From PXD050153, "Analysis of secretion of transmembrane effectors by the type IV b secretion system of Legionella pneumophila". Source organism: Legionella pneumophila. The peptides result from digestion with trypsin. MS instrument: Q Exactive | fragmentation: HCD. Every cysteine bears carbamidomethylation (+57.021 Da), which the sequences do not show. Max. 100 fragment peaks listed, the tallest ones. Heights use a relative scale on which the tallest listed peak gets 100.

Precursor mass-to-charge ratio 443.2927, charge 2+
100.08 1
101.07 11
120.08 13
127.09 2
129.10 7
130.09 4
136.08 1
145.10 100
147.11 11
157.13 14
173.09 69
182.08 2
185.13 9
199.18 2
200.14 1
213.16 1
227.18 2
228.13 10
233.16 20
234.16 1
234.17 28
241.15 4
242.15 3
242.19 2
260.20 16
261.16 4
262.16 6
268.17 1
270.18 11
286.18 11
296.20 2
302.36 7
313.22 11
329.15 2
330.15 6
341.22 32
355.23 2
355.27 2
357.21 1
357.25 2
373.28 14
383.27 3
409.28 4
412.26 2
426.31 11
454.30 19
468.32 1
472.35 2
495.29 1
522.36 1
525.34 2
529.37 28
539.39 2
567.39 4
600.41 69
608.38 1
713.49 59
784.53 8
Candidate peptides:
1) TAIAGVLIK - firm, 99%
Calculated mass: 884.5695 Da | Precursor error: +1.5 ppm | Matched intensity: 74% | Backbone bonds with an ion: 8 of 8 | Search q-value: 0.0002 | Measured neutral mass: 884.571 Da
Peak identities:
mz,ion
129.10,y1-H2O
130.09,y1-NH3
145.10,a2
147.11,y1
157.13,int(AI-CO)
173.09,b2
185.13,int(AI)
199.18,int(LI-CO)
213.16,int(VL)
227.18,int(LI)
228.13,int(AGV)
242.15,int(IAG)
242.19,y2-H2O
260.20,y2
268.17,b3-H2O
270.18,int(GVL)
286.18,b3
341.22,int(IAGV)
355.27,y3-H2O
357.21,b4
357.25,y7(2+)
373.28,y3
383.27,int(GVLI)
472.35,y4
495.29,b6-H2O
529.37,y5
600.41,y6
608.38,b7-H2O
713.49,y7
784.53,y8